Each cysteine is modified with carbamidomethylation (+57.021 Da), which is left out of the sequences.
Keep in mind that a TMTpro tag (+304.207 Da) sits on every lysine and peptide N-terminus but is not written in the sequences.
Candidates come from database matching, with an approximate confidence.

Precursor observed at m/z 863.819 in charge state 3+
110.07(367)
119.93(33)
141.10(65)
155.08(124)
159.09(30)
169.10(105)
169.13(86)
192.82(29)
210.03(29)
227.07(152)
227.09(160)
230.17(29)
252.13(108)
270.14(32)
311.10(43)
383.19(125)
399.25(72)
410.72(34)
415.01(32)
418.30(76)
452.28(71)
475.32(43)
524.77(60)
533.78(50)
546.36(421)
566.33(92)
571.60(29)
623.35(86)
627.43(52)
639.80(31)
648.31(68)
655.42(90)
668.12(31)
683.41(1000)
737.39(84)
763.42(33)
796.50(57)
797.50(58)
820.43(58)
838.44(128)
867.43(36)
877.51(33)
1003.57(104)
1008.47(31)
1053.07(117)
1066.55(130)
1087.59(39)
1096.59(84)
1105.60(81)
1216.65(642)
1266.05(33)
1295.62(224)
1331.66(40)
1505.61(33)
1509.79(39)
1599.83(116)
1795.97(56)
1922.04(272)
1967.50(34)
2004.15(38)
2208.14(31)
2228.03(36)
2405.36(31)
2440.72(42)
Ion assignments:
1003.57  y8
418.30  b1 +I
475.32  b2 +G
546.36  b3 +A
683.41  b4 +H
796.50  b5 +I
655.42  a4
383.19  internal-PGID
110.07  imm(H)
797.50  b5 M+1
Possible sequences:
1. IGAHIPVPGIDPDQLAQLFQR: probable, 90%
Modifications: only the fixed ones | Calculated monoisotopic mass: 2588.4399 Da | Intensity explained: 36% | Cleavages seen: 6 of 20 | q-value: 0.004 | Observed mass: 2588.435 Da | Order taken from the database: P6-D13, Q14-R21

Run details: The sample was digested using trypsin. Acquired on Orbitrap Exploris 480. Where isotope peaks gave a fragment's charge, it was converted to its singly charged m/z.